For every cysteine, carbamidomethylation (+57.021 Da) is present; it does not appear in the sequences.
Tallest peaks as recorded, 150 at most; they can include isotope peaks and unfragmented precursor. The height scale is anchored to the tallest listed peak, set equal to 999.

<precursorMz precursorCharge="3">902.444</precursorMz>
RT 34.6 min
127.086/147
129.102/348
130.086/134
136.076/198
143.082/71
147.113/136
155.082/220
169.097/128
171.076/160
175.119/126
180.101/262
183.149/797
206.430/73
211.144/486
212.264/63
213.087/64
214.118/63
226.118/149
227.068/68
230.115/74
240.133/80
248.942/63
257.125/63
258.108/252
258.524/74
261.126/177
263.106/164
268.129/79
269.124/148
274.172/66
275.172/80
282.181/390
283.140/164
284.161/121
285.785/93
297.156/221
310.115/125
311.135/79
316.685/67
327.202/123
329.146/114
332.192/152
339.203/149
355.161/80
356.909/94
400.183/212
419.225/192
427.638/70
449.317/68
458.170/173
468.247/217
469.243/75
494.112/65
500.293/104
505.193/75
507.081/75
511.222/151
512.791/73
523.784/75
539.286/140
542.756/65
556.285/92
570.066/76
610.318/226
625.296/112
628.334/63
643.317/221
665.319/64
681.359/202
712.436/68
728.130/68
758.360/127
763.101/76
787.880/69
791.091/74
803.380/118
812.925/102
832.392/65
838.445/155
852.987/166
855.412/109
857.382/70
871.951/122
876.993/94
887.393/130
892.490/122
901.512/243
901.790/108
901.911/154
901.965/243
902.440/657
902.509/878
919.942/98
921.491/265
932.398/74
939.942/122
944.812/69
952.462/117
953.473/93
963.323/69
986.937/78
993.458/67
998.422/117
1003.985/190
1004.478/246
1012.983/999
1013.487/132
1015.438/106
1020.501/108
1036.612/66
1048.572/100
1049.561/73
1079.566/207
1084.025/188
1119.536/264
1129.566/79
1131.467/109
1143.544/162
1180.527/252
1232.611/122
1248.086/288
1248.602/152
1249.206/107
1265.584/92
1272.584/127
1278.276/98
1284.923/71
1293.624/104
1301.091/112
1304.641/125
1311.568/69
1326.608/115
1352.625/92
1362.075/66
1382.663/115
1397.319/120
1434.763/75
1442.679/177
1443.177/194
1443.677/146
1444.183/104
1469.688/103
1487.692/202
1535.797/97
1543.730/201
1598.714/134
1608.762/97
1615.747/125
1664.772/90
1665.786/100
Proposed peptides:
  PLAGEAAAPAQLQNTEKQEDSHSGQK (high, 99%)
Molecular formula: C112H181N35O43
Source protein: Xin actin-binding repeat-containing protein 1 (XIRP1, Q702N8)
Residues: 1003-1028
Ion assignments: 147.113 y1 | 275.172 y2 | 332.192 y3 | 419.225 y4 | 556.285 y5 | 643.317 y6 | 887.393 y8 | 1015.438 y9 | 1143.544 y10 | 1272.584 y11 | 1487.692 y13 | 1615.747 y14 | 1012.983 y18^2 | 1084.025 y20^2 | 1119.536 y21^2 | 1248.086 y24^2 | 1304.641 y25^2 | 211.144 b2 | 282.181 b3 | 339.203 b4 | 468.247 b5 | 539.286 b6 | 610.318 b7 | 681.359 b8 | 129.102 y1-H2O | 130.086 y1-NH3 | 625.296 y6-H2O | 998.422 y9-NH3 | 1469.688 y13-H2O | 1598.714 y14-NH3 | 919.942 y16-H2O^2 | 1003.985 y18-H2O^2 | 183.149 a2 | 902.440 precursor^3 | 143.082 int(AA) | 169.097 int(AP) | 214.118 int(AAA) | 230.115 int(QE-CO) | 240.133 int(AAP) | 258.108 int(QE) | 297.156 int(PAQ) | 329.146 int(AGEA) | 1004.478 y18-H2O^2 M+1 | 1013.487 y18^2 M+1

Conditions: Source organism: Homo sapiens. The sample: clinical group: histologically normal; time: fetal; material: heart; extract: basic reversed-phase peptide fractionation; method: basic reversed-phase fractionation, LTQ Orbitrap Elite; fraction: 23. Spectra were acquired by HCD fragmentation.